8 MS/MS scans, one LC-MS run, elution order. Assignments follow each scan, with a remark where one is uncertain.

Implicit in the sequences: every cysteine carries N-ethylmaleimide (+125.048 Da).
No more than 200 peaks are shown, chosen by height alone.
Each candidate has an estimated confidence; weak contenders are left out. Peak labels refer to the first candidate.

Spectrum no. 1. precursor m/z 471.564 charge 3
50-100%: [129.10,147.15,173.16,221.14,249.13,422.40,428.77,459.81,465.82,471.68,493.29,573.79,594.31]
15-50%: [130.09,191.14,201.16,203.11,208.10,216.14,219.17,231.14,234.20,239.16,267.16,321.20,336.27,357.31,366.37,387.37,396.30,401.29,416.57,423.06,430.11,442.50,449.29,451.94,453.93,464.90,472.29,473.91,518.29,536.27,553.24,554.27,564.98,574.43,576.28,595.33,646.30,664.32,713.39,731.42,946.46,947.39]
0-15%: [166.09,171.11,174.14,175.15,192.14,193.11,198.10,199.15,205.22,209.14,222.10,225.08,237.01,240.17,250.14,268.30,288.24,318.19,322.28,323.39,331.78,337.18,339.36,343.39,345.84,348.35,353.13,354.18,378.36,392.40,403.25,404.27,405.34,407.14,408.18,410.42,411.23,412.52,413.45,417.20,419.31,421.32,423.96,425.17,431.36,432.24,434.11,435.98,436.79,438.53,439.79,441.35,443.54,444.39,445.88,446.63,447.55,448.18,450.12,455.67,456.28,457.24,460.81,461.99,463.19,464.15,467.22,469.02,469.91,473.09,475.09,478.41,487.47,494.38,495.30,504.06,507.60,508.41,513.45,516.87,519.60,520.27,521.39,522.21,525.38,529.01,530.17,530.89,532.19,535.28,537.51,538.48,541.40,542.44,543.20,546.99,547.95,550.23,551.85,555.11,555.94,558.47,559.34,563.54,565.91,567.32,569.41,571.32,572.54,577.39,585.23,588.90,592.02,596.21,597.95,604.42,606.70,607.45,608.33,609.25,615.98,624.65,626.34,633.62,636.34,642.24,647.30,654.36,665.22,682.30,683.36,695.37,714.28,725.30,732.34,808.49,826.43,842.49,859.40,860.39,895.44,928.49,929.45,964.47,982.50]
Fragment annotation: [(147.15, "y1 +K"), (234.20, "y2 +S"), (321.20, "y3 +S"), (422.40, "y4 +T"), (493.29, "y5 +A"), (594.31, "y6 +T"), (731.42, "y7 +H"), (366.37, "y7(2+)"), (859.40, "y8 +Q"), (946.46, "y9 +S"), (473.91, "y9(2+)"), (573.79, "y11(2+) +SL"), (428.77, "y12(3+) +H"), (267.16, "b2 +[+42.0106]-SH"), (354.18, "b3 +S"), (467.22, "b4 +L"), (682.30, "b6 +SQ"), (410.42, "b7(2+) +H"), (546.99, "b10(2+) +TAT"), (129.10, "y1-H2O"), (216.14, "y2-H2O"), (404.27, "y4-H2O"), (249.13, "b2-H2O"), (449.29, "b4-H2O"), (536.27, "b5-H2O"), (239.16, "a2"), (465.82, "prec-H2O(3+)"), (494.38, "y5+i"), (595.33, "y6+i"), (732.34, "y7+i"), (860.39, "y8+i"), (947.39, "y9+i")]
Best hit: [+42.0106]-SHSLSQHTATSSK (confidence 0.85); or something else (confidence 0.15)
Elemental formula: C57H93N19O23; Calculated monoisotopic mass: 1411.6692 Da

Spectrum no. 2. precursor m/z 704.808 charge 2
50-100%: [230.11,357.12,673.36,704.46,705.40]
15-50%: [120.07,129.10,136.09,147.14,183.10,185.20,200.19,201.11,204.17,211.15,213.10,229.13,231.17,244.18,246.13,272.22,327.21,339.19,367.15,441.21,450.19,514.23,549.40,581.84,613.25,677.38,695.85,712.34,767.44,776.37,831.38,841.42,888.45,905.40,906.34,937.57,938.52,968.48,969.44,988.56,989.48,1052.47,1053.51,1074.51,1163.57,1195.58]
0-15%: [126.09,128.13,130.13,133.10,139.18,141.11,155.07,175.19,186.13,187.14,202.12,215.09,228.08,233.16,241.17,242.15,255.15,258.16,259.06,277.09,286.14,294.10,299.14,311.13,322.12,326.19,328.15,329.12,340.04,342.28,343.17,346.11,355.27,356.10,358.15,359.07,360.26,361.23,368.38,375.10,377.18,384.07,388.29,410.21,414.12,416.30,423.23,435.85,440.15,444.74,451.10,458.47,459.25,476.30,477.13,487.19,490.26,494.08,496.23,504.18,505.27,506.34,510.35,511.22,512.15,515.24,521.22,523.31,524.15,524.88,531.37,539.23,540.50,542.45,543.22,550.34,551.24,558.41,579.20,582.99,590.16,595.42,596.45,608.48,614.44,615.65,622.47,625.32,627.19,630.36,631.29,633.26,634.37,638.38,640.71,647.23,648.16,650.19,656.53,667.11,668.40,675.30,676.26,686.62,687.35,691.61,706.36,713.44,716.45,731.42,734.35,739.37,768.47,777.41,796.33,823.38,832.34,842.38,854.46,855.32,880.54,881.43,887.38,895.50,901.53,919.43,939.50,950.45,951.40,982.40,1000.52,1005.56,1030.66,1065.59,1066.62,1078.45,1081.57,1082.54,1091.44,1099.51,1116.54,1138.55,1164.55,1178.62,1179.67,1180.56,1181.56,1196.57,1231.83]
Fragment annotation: [(147.14, "y1 +K"), (204.17, "y2 +G"), (367.15, "y3 +Y"), (514.23, "y4 +M[+15.9949]"), (613.25, "y5 +V"), (776.37, "y6 +Y"), (905.40, "y7 +E"), (1052.47, "y8 +F"), (1180.56, "y9 +Q"), (229.13, "b2 +[+42.0106]-AD"), (357.12, "b3 +Q"), (504.18, "b4 +F"), (633.26, "b5 +E"), (796.33, "b6 +Y"), (129.10, "y1-H2O"), (496.23, "y4-H2O"), (211.15, "b2-H2O"), (487.19, "b4-NH3"), (201.11, "a2"), (329.12, "a3"), (695.85, "prec-H2O(2+)"), (120.07, "F immonium"), (136.09, "Y immonium"), (358.15, "b3+i"), (515.24, "y4+i"), (614.44, "y5+i"), (777.41, "y6+i"), (906.34, "y7+i"), (1053.51, "y8+i"), (1181.56, "y9+i")]
Best hit: [+42.0106]-ADQFEYVM[+15.9949]YGK (confidence 0.85); or something else (confidence 0.15)
Elemental formula: C64H89N13O21S; Calculated monoisotopic mass: 1407.6017 Da

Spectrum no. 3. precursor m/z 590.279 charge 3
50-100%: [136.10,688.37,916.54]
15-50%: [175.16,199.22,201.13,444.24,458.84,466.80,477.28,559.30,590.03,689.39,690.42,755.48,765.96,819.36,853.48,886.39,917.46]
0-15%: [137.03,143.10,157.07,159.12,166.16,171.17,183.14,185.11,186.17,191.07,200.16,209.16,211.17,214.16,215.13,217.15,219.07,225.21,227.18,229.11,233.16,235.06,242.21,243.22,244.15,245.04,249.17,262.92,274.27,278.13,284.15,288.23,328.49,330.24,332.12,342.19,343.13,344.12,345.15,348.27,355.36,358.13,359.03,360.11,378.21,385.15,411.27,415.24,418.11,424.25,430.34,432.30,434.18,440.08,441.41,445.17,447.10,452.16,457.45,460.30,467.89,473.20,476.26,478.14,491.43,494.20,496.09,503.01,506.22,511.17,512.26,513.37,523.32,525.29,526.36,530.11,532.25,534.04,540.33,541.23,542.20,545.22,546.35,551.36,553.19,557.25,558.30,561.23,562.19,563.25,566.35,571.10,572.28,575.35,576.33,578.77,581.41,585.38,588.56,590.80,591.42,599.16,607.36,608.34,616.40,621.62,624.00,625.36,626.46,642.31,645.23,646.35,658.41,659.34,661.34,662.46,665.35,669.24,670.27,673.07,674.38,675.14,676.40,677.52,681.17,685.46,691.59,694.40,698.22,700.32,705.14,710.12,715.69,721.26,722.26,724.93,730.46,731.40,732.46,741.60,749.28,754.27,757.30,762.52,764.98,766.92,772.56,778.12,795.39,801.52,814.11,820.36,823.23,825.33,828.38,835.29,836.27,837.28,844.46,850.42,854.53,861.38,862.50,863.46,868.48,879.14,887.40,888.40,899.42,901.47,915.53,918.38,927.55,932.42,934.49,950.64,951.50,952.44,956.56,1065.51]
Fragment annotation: [(175.16, "y1 +R"), (274.27, "y2 +V"), (444.24, "y4 +GI"), (559.30, "y5 +N[+0.9840]"), (688.37, "y6 +E"), (819.36, "y7 +M"), (916.54, "y8 +P"), (458.84, "y8(2+)"), (540.33, "y9(2+) +Y"), (235.06, "b2 +SM[+15.9949]"), (348.27, "b3 +L"), (477.28, "b4 +E"), (576.33, "b5 +V"), (690.42, "b6 +N"), (853.48, "b7 +Y"), (541.23, "b9(2+) or y5-H2O"), (136.10, "Y immonium"), (445.17, "y4+i"), (478.14, "b4+i"), (689.39, "y6+i"), (691.59, "b6+i"), (820.36, "y7+i"), (854.53, "b7+i"), (917.46, "y8+i")]
Best hit: SM[+15.9949]LEVNYPMEN[+0.9840]GIVR (confidence 0.90)
Elemental formula: C75H121N19O26S2; Calculated monoisotopic mass: 1767.8172 Da

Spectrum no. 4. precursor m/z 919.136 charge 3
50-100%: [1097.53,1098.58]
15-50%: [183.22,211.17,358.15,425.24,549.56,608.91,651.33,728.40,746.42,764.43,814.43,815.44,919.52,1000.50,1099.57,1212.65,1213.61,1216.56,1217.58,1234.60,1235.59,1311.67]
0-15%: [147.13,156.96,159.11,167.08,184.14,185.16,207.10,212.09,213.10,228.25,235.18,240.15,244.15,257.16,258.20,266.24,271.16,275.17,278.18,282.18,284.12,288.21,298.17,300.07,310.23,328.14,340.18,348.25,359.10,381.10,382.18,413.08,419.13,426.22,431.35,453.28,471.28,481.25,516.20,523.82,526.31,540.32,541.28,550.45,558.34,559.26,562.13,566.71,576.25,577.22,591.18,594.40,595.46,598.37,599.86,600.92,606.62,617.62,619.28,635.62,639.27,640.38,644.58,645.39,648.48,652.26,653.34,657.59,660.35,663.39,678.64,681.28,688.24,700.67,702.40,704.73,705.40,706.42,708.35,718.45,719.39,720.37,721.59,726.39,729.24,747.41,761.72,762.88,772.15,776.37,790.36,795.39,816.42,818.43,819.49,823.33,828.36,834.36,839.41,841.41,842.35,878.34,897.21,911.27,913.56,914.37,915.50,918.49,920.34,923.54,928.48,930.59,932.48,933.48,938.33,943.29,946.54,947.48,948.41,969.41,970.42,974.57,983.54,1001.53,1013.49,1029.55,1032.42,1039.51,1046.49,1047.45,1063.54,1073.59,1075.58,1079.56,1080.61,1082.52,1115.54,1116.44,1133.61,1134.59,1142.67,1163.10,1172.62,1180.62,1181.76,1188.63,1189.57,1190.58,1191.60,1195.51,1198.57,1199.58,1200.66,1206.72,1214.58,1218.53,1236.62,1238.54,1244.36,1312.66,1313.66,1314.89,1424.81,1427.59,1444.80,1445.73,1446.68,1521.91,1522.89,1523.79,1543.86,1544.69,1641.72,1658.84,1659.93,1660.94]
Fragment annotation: [(147.13, "y1 +K"), (275.17, "y2 +Q"), (431.35, "y4 +GV"), (594.40, "y5 +Y"), (651.33, "y6 +G"), (814.43, "y7 +Y"), (1000.50, "y9 +SV"), (1097.53, "y10 +P"), (549.56, "y10(2+)"), (1212.65, "y11 +D"), (1311.67, "y12 +V"), (1424.81, "y13 +L"), (1521.91, "y14 +P"), (761.72, "y14(2+)"), (271.16, "b2 +[+42.0106]-ID"), (358.15, "b3 +S"), (471.28, "b4 +I"), (705.40, "b6 +PH"), (818.43, "b7 +L"), (932.48, "b8 +N"), (1046.49, "b9 +N"), (1133.61, "b10 +S"), (1234.60, "b11 +T"), (1444.80, "b13 +PL"), (1543.86, "b14 +V"), (1658.84, "b15 +D"), (1079.56, "y10-H2O"), (1190.58, "y22-H2O(2+)"), (340.18, "b3-H2O"), (453.28, "b4-H2O"), (914.37, "b8-H2O"), (1115.54, "b10-H2O"), (1216.56, "b11-H2O"), (359.10, "b3+i"), (652.26, "y6+i"), (706.42, "b6+i"), (815.44, "y7+i"), (819.49, "b7+i"), (1001.53, "y9+i"), (1047.45, "b9+i"), (1098.58, "y10+i"), (1116.44, "b10-H2O+i"), (1134.59, "b10+i"), (1213.61, "y11+i"), (1235.59, "b11+i"), (1312.66, "y12+i"), (1445.73, "b13+i"), (1522.89, "y14+i"), (1544.69, "b14+i"), (1659.93, "b15+i")]
Best hit: [+42.0106]-IDSIPHLNNSTPLVDPSVYGYGVQK (confidence 0.40); or something else (confidence 0.60)

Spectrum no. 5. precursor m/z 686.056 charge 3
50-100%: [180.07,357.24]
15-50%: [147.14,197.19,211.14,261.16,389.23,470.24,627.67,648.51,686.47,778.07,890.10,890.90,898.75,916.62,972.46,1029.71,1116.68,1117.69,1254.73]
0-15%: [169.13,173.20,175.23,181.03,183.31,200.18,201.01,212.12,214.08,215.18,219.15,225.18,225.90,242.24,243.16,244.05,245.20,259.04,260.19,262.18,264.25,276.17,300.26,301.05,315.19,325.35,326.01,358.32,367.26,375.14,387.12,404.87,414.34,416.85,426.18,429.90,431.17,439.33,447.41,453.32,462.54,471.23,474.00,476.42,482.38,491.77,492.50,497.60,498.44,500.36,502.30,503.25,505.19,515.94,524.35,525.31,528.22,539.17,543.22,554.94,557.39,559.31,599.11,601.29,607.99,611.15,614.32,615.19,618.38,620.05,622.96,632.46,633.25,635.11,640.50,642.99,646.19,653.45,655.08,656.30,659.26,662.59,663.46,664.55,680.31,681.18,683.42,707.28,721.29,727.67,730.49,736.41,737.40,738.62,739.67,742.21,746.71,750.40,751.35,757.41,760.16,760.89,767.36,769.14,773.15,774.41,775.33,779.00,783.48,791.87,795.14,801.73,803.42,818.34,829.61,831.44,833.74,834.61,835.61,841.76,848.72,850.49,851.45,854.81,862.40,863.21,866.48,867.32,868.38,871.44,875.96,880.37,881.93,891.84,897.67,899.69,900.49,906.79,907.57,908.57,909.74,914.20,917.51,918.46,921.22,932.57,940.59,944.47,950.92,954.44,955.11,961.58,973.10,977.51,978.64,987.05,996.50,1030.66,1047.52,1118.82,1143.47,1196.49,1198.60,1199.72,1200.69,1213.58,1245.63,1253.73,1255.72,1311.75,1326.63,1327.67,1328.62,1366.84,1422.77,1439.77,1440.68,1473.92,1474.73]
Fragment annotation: [(147.14, "y1 +K"), (260.19, "y2 +I"), (357.24, "y3 +P"), (470.24, "y4 +L"), (730.49, "y6 +FL"), (916.62, "y8 +N[+0.9840]A"), (1029.71, "y9 +L"), (1116.68, "y10 +S"), (1253.73, "y11 +H"), (627.67, "y11(2+)"), (1366.84, "y12 +L"), (727.67, "y13(2+) +S"), (778.07, "y14(2+) +T"), (834.61, "y15(2+) +I"), (898.75, "y16(2+) +Q"), (972.46, "y17(2+) +M[+15.9949]"), (648.51, "y17(3+)"), (261.16, "b2 +LM[+15.9949]"), (389.23, "b3 +Q"), (502.30, "b4 +I"), (803.42, "b7 +TSL"), (940.59, "b8 +H"), (1326.63, "b12"), (618.38, "y11-H2O(2+)"), (769.14, "y14-H2O(2+)"), (243.16, "b2-H2O or y2-NH3"), (358.32, "y3+i"), (471.23, "y4+i"), (503.25, "b4+i"), (917.51, "y8+i"), (1030.66, "y9+i"), (1117.69, "y10+i")]
Best hit: LM[+15.9949]QITSLHSLN[+0.9840]AFLLPIK (confidence 0.98)
Elemental formula: C95H158N22O26S; Calculated monoisotopic mass: 2055.1438 Da

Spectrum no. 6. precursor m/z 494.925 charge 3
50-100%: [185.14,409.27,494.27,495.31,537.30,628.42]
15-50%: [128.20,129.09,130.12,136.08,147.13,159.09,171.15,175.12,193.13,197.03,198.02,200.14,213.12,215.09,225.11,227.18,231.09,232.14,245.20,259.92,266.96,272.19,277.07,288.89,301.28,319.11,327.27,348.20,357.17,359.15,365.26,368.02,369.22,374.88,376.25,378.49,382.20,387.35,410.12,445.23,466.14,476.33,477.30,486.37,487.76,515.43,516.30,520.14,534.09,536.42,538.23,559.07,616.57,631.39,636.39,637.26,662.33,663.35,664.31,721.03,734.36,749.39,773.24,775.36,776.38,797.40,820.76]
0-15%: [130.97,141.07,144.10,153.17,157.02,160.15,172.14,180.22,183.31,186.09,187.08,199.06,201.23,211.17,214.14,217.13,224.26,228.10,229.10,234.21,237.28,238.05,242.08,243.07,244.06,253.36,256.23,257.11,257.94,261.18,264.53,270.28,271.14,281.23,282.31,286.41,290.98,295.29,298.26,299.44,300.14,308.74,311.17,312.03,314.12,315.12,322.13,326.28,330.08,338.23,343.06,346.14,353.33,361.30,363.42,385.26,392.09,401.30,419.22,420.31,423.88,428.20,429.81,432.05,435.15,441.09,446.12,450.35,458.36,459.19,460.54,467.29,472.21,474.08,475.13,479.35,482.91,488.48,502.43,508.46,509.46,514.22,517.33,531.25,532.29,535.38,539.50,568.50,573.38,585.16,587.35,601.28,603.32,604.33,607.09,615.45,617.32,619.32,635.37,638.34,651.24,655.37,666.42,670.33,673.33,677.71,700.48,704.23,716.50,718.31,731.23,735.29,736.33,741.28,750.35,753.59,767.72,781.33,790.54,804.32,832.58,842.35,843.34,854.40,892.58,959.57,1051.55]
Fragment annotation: [(175.12, "y1 +R"), (322.13, "y2 +F"), (409.27, "y3 +S"), (537.30, "y4 +Q"), (636.39, "y5 +V"), (749.39, "y6 +L"), (376.25, "b3 +[+42.0106]-VFS"), (663.35, "b6 +SAE"), (734.36, "b7 +A"), (445.23, "b4-H2O"), (516.30, "b5-H2O"), (261.18, "a2"), (348.20, "a3"), (410.12, "y3+i"), (446.12, "b4-H2O+i"), (517.33, "b5-H2O+i"), (538.23, "y4+i"), (637.26, "y5+i"), (735.29, "b7+i"), (750.35, "y6+i")]
Best hit: [+42.0106]-VFSSAEALVQSFR (confidence 0.85); or something else (confidence 0.15)
Elemental formula: C67H103N17O21; Calculated monoisotopic mass: 1481.7514 Da

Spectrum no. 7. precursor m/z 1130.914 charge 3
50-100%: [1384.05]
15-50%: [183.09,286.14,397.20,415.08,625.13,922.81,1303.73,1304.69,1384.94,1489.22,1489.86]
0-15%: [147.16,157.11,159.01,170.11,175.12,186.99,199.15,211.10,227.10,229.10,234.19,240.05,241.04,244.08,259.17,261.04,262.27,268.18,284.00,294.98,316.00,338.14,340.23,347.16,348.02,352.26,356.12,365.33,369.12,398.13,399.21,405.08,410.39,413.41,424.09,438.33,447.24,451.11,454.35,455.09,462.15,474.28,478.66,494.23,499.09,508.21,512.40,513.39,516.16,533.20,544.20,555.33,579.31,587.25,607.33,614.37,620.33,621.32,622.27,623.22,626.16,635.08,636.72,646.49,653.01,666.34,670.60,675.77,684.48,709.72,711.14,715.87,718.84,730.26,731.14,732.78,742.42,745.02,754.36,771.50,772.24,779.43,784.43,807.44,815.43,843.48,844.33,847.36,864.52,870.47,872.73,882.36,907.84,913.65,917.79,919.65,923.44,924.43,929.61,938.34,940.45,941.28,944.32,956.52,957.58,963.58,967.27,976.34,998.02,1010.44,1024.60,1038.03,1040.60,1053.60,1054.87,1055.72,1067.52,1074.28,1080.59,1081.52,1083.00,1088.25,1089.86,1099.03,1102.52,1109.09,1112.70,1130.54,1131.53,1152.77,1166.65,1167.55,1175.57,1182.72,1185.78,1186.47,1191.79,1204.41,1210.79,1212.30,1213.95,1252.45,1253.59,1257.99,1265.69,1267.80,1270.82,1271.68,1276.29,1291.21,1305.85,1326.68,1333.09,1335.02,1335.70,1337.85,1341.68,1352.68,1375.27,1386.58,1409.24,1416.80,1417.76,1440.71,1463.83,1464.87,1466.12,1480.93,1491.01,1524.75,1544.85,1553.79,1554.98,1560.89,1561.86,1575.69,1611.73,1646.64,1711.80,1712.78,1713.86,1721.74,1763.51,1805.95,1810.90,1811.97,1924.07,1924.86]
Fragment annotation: [(147.16, "y1 +K"), (234.19, "y2 +S"), (347.16, "y3 +L"), (620.33, "y5 +SW"), (1303.73, "y11"), (1416.80, "y12 +I"), (1553.79, "y13 +H"), (1711.80, "y15 +TG"), (1810.90, "y16 +V"), (1924.07, "y17 +L"), (1384.05, "y24(2+)"), (922.81, "y24(3+)"), (1440.71, "y25(2+) +L"), (1489.22, "y26(2+) +P"), (157.11, "b2 +[+42.0106]-GG"), (286.14, "b3 +E"), (415.08, "b4 +E"), (625.13, "b6 +PL"), (397.20, "b4-H2O"), (159.01, "W immonium"), (398.13, "b4-H2O+i"), (621.32, "y5+i"), (626.16, "b6+i"), (1304.69, "y11+i"), (1417.76, "y12+i"), (1554.98, "y13+i"), (1712.78, "y15+i"), (1811.97, "y16+i")]
Best hit: [+42.0106]-GGEEPLPEGLFWLLVTGHIPTEEQVSWLSK (confidence 0.80); or something else (confidence 0.20)

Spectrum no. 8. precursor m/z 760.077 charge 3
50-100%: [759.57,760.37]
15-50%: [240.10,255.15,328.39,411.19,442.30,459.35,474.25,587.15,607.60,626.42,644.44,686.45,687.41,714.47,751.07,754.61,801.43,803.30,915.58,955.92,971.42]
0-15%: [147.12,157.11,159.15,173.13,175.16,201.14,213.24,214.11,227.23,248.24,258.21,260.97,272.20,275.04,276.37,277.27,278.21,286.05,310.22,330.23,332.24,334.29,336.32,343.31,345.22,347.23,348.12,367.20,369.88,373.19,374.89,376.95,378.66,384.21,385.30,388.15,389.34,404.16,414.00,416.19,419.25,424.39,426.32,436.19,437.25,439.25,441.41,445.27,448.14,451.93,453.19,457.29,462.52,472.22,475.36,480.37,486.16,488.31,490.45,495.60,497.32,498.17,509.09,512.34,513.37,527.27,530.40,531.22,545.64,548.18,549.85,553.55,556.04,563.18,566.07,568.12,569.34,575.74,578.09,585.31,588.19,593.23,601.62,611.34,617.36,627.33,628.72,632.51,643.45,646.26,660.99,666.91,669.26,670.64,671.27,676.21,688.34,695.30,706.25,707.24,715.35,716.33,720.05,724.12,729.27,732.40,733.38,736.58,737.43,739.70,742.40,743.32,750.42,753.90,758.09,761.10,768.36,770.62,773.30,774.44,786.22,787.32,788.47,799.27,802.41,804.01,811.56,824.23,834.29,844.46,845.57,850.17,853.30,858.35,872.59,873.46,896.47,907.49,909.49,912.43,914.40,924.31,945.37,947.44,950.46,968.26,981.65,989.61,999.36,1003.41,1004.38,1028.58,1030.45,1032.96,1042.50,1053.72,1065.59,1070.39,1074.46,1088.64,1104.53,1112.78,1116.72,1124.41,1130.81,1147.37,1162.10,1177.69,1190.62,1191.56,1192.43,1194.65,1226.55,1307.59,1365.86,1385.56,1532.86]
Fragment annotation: [(147.12, "y1 +K"), (388.15, "y3 +LQ"), (459.35, "y4 +A"), (530.40, "y5 +A"), (643.45, "y6 +L"), (714.47, "y7 +A"), (801.43, "y8 +S"), (1190.62, "y11 +YLL"), (157.11, "b1 +[+42.0106]-N"), (345.22, "b3 +TS"), (474.25, "b4 +E"), (686.45, "b6 +LV"), (773.30, "b7 +S"), (989.61, "b9 +SE"), (1088.64, "b10 +V"), (626.42, "b11(2+) +Y"), (739.70, "b13(2+) +LL"), (240.10, "b2-H2O"), (258.21, "b2 or y2-NH3"), (715.35, "y7+i"), (802.41, "y8+i")]
Best hit: [+42.0106]-NTSELVSSEVYLLSALAALQK (confidence 0.90)
Elemental formula: C101H168N24O35; Calculated monoisotopic mass: 2277.2104 Da

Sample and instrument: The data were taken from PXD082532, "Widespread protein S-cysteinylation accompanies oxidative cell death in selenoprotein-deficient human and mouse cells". Organisms in this study: Homo sapiens and Mus musculus. Cleaved with trypsin. Instrument used: Orbitrap Fusion Lumos. Fragmentation used: HCD. Low-resolution MS/MS; allow 0.5 m/z on fragment masses.